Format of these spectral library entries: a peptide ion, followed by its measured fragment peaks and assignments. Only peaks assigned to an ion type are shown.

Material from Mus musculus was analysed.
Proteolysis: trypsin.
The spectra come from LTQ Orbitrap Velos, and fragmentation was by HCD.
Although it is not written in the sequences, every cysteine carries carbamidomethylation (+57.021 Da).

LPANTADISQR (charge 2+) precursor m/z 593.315
84.045 : 173 "imm. Q-17";
86.097 : 1000 "imm. L/I";
141.102 : 504 "PA-28 internal";
169.099 : 707 "PA internal";
175.118 : 671 "y1";
183.148 : 362 "a2";
211.142 : 329 "b2";
283.140 : 396 "PAN internal";
390.207 : 273 "y3";
503.286 : 622 "y4";
528.255 : 197 "y10-17^2";
618.317 : 258 "y5";
689.351 : 389 "y6";
790.402 : 482 "y7";
904.435 : 546 "y8";
975.468 : 526 "y9"
Match confidence: confident, 99%